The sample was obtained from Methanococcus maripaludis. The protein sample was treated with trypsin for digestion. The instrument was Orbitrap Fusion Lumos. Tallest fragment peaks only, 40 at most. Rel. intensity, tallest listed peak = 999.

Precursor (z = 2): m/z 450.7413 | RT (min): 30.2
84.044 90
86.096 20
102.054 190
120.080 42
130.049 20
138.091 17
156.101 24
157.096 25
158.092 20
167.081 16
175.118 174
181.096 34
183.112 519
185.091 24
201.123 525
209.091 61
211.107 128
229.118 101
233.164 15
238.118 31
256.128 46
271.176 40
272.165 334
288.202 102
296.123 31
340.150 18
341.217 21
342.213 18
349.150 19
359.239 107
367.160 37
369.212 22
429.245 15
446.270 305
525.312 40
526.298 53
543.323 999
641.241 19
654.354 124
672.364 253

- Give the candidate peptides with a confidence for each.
  EVEPSALR [99%]

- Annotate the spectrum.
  [(175.12, "y1"), (288.20, "y2"), (359.24, "y3"), (446.27, "y4"), (543.32, "y5"), (272.17, "y5 2+"), (672.36, "y6"), (229.12, "b2"), (158.09, "y1-NH3"), (271.18, "y2-NH3"), (342.21, "y3-NH3"), (429.25, "y4-NH3"), (525.31, "y5-H2O"), (526.30, "y5-NH3"), (654.35, "y6-H2O"), (211.11, "b2-H2O"), (340.15, "b3-H2O"), (102.05, "a1"), (201.12, "a2"), (157.10, "internal-PS-CO"), (167.08, "internal-PS-H2O"), (185.09, "internal-PS"), (238.12, "internal-PSA-H2O"), (256.13, "internal-PSA"), (369.21, "internal-PSAL"), (84.04, "Imm-E-H2O"), (86.10, "Imm-L/I")]

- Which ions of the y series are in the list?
  y1, y2, y3, y4, y5 and y6.

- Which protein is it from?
  Transitional endoplasmic reticulum ATPase (HNP90_001369, A0A7J9PIB7), residues 504 to 511; the same sequence is also encoded elsewhere (other genes: 10).

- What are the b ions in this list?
  b2.